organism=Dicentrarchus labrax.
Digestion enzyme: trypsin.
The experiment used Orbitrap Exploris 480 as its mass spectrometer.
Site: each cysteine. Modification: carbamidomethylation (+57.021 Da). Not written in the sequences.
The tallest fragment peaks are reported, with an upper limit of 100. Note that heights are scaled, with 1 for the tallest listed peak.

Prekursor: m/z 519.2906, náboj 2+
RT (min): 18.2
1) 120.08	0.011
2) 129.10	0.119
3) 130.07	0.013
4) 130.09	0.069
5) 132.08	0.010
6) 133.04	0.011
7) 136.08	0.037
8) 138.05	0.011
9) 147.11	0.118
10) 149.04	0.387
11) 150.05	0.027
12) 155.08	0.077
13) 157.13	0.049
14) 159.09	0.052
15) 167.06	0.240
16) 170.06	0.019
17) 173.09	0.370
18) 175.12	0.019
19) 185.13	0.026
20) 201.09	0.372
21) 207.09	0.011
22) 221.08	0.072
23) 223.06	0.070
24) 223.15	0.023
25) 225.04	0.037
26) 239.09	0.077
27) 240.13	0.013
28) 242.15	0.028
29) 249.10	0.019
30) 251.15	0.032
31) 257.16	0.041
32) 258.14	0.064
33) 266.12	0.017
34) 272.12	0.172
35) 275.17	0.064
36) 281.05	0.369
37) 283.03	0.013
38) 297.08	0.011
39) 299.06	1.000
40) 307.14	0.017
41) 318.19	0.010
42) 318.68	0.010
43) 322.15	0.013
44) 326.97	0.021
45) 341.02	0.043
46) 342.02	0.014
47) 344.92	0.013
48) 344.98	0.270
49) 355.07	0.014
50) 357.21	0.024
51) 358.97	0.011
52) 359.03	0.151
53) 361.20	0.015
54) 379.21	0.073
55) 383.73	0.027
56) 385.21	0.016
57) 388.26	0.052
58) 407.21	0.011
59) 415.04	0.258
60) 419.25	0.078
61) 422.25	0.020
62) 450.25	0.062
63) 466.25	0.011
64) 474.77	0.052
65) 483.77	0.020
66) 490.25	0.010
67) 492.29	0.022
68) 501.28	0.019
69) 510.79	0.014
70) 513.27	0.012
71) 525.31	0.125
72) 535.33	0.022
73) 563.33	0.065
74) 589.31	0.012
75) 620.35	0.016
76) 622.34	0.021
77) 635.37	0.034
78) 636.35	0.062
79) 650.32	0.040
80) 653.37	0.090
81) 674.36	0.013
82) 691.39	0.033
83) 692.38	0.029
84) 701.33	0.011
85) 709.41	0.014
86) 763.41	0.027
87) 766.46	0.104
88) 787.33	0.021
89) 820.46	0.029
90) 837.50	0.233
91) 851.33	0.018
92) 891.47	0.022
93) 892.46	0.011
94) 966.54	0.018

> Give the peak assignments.
y1-H2O: 129.10
y1-NH3: 130.09
y1: 147.11
a2: 173.09
b2: 201.09
y2-H2O: 257.16
y2-NH3: 258.14
b3: 272.12
y2: 275.17
y5-NH3^2+: 318.68
a4: 357.21
int(LQH): 379.21
y6^2+: 383.73
b4: 385.21
y3: 388.26
y7^2+: 419.25
int(ALQH): 450.25
y8-H2O^2+: 474.77
y8^2+: 483.77
int(LQHI): 492.29
b5: 513.27
y4: 525.31
y5-NH3: 636.35
b6: 650.32
y5: 653.37
b7: 763.41
y6: 766.46
y7-NH3: 820.46
y7: 837.50
b8: 891.47
y8: 966.54

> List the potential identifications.
  AEALQHIQK: 99%

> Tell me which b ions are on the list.
b2, b3, b4, b5, b6, b7 and b8.

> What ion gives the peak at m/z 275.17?
The annotation at m/z 275.17 is y2, which stands for the last 2 residues (QK), charge 1+.